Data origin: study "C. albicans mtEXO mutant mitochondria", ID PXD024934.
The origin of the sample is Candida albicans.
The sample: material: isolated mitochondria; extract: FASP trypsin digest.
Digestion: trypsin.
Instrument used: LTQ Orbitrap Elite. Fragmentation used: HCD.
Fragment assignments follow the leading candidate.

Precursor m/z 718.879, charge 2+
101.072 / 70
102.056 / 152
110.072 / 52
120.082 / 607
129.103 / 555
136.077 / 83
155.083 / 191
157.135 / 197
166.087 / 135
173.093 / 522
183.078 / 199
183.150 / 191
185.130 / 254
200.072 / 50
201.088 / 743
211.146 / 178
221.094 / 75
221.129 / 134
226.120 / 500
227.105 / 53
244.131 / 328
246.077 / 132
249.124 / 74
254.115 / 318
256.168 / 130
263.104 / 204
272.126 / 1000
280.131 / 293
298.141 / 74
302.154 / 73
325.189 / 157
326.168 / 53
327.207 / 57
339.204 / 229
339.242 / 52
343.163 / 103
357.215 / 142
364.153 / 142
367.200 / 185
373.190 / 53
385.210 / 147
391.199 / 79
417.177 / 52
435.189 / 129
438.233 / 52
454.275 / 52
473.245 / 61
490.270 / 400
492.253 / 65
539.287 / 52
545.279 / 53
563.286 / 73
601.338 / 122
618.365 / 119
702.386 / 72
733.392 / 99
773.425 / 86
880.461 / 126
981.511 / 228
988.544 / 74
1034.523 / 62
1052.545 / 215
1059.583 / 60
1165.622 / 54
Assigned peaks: 166.087 (y1+) | 280.131 (y2+) | 490.270 (y4+) | 618.365 (y5+) | 733.392 (y6+) | 367.200 (y6++) | 880.461 (y7+) | 981.511 (y8+) | 1052.545 (y9+) | 1165.622 (y10+) | 201.088 (b2+) | 272.126 (b3+) | 385.210 (b4+) | 263.104 (y2-NH3+) | 473.245 (y4-NH3+) | 601.338 (y5-NH3+) | 183.078 (b2-H2O+) | 254.115 (b3-H2O+) | 438.233 (b5-H2O+) | 539.287 (b6-H2O+) | 102.056 (a1+) | 173.093 (a2+) | 244.131 (a3+) | 357.215 (a4+) | 157.135 (internal AL-CO) | 183.150 (internal PI-CO) | 185.130 (internal AL) | 211.146 (internal PI) | 221.129 (internal TF-CO) | 249.124 (internal TF) | 256.168 (internal AAL) | 325.189 (internal PIN) | 327.207 (internal AALA) | 339.242 (internal KPI) | 364.153 (internal TFD) | 391.199 (internal FDK) | 435.189 (internal ATFD) | 120.082 (F immonium)
Match: EAALATFDKPINF
Match confidence: 99%
Modified residues: none
Monoisotopic mass: 1435.7347 Da
Residues the ladder does not order: E1-A2, P10-I11